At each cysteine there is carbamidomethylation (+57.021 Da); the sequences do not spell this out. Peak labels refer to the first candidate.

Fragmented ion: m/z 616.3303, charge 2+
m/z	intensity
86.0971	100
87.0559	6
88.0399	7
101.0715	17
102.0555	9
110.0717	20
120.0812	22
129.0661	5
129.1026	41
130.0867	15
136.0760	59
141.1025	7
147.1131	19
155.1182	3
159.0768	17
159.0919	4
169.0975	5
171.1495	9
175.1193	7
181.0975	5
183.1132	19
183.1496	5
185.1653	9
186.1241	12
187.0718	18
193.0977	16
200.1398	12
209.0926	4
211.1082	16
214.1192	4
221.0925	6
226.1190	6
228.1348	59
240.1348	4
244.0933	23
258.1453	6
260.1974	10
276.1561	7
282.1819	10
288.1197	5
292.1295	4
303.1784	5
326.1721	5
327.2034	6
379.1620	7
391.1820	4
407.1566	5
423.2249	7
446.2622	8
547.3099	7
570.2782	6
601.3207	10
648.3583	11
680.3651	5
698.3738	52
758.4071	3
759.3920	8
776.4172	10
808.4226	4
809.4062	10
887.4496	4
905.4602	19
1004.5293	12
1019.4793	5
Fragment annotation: 147.1131 -> y1 | 260.1974 -> y2 | 446.2622 -> y4 | 547.3099 -> y5 | 648.3583 -> y6 | 776.4172 -> y7 | 905.4602 -> y8 | 1004.5293 -> y9 | 228.1348 -> b2 | 327.2034 -> b3 | 129.1026 -> y1-H2O | 130.0867 -> y1-NH3 | 758.4071 -> y7-H2O | 759.3920 -> y7-NH3 | 887.4496 -> y8-H2O | 211.1082 -> b2-NH3 | 200.1398 -> a2 | 288.1197 -> internal TGE | 86.0971 -> imm. L/I | 87.0559 -> imm. N | 101.0715 -> imm. Q | 102.0555 -> imm. E
Plausible peptides:
- LNVEQTTGEIK (99%)
Modifications: none
Chemical formula: C52H90N14O20
Precursor mass error: +0.4 ppm
Bond coverage: 8 of 10
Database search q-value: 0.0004
From protein: histone acetyltransferase (PF3D7_0416400, C0H4A7)
Location: 9-19
Protein's organism: Plasmodium falciparum
Observed mass: 1230.646 Da
Residues whose order the peaks leave open: L1-N2, G8-E9
Probable second peptide in the scan: DAGYQPPLDEK, 2+, precursor 616.79. Ions: 187.0718 -> b2 | 244.0933 -> b3 | 276.1561 -> y2 | 391.1820 -> y3 | 407.1566 -> b4 | 601.3207 -> y5 | 698.3738 -> y6

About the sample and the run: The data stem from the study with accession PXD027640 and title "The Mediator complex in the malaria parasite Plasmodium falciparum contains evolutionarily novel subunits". The sample analysed here came from Plasmodium falciparum 3D7. Experimental condition: strain: 3D7; genotype: PfMed31 HA-tagged; treatment: bait: PfMed31-HA. The digesting enzyme was trypsin. MS instrument: Q Exactive.